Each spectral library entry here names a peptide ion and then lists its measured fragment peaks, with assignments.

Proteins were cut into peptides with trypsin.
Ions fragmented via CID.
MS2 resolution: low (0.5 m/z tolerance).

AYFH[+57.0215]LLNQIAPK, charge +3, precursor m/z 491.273
207.02 11 a2
214.00 20
239.05 6
243.99 6 y2
264.06 19
315.12 26 y3
327.14 20
328.09 7
335.96 7
387.92 18
388.70 16
401.81 24 b6 2+
409.22 6
428.32 29 y4
430.18 11
440.16 13
444.98 6
448.86 8 y8 2+
450.16 6
454.95 7
458.79 15 b7 2+
461.02 8
462.18 7
465.33 21
465.97 11
467.24 6
468.28 8
469.71 21
470.53 76
471.46 38
473.11 16
474.13 32
474.97 35
476.24 47
479.38 15
480.35 21
481.17 12
481.88 25
482.98 17
484.24 11
485.63 32 precursor-H2O 3+
497.21 9
498.09 8
500.22 7
508.89 10
511.39 9
514.27 7
521.32 18
522.83 24 b8 2+
523.91 8
534.83 10
541.36 33
542.40 14
543.44 8
545.93 6 y9 2+
548.98 13
556.29 13 y5
557.45 17
558.17 8 b4-H2O
560.83 24
561.64 12
562.93 12
565.54 14
568.12 9
573.43 6
577.12 10
579.15 9 b9 2+
582.41 11
583.33 6
586.45 11
589.14 22
591.09 100
592.01 26
592.89 35
611.21 14
614.69 6 b10 2+
619.43 74 y10 2+
620.33 38
622.44 6
625.13 6
633.40 11
634.25 8
635.18 6
654.35 22 b11-H2O 2+
655.20 15
670.28 39 y6
672.45 30
673.16 12
677.37 6
678.71 6
680.74 6
689.42 6 b5
700.72 8 y11 2+
748.96 13
767.41 23
768.40 11
784.27 6 b6-H2O
802.14 7
999.41 6
1386.89 7
Conf.: probable